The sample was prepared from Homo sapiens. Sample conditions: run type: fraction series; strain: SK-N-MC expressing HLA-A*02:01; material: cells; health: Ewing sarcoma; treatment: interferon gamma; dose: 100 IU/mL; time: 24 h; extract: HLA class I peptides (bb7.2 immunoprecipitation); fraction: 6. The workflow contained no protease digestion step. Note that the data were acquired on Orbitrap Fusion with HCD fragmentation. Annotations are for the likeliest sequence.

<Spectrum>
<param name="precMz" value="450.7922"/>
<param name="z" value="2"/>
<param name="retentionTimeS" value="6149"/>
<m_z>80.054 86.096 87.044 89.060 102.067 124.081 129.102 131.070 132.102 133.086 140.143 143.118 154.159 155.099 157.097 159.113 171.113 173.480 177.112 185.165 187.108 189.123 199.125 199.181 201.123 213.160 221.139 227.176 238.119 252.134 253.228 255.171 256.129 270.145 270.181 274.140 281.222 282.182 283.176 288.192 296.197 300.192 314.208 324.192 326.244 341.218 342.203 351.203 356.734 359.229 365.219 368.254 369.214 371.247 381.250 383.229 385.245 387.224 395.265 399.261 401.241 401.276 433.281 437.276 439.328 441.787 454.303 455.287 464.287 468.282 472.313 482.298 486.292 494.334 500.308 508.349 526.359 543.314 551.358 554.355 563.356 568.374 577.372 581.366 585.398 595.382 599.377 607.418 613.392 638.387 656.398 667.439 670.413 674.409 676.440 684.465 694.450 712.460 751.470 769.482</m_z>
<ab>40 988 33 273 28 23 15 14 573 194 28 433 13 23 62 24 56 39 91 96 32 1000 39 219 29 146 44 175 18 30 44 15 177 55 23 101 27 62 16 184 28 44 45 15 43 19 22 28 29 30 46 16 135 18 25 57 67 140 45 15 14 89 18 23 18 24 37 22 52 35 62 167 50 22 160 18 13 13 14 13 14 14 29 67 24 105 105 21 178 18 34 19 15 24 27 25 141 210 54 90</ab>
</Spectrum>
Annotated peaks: {"132.102": "y1+ +L", "189.123": "y2+ +G", "288.192": "y3+ +V", "401.276": "y4+ +L", "674.409": "y7+ +SSV", "227.176": "b2+ +LL", "314.208": "b3+ +S", "401.241": "b4+ +S", "500.308": "b5+ +V", "613.392": "b6+ +L", "712.460": "b7+ +V", "769.482": "b8+ +G", "171.113": "y2-H2O+", "270.181": "y3-H2O+", "656.398": "y7-H2O+", "296.197": "b3-H2O+", "383.229": "b4-H2O+", "482.298": "b5-H2O+", "595.382": "b6-H2O+", "694.450": "b7-H2O+", "751.470": "b8-H2O+", "199.181": "a2+", "472.313": "a5+", "585.398": "a6+", "684.465": "a7+", "441.787": "precursor-H2O++", "129.102": "internal VG-CO", "157.097": "internal VG", "159.113": "internal SV-CO", "185.165": "internal VL-CO", "187.108": "internal SV", "201.123": "internal LS", "213.160": "internal VL", "256.129": "internal SSV-H2O", "274.140": "internal SSV", "282.182": "internal SVL-H2O", "300.192": "internal SVL", "387.224": "internal LSSV", "399.261": "internal SVLV", "86.096": "immonium L/I"}
What it could be:
- LLSSVLVGL (prob. 99%)
Modified residues: none
Elemental formula: C42H77N9O12
Calculated mass: 899.5692 Da
Error: +0.8 ppm
Intensity explained: 68%
Backbone bonds with an ion: 7 of 8
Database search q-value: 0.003
Taxon: Homo sapiens
Observed mass: 899.570 Da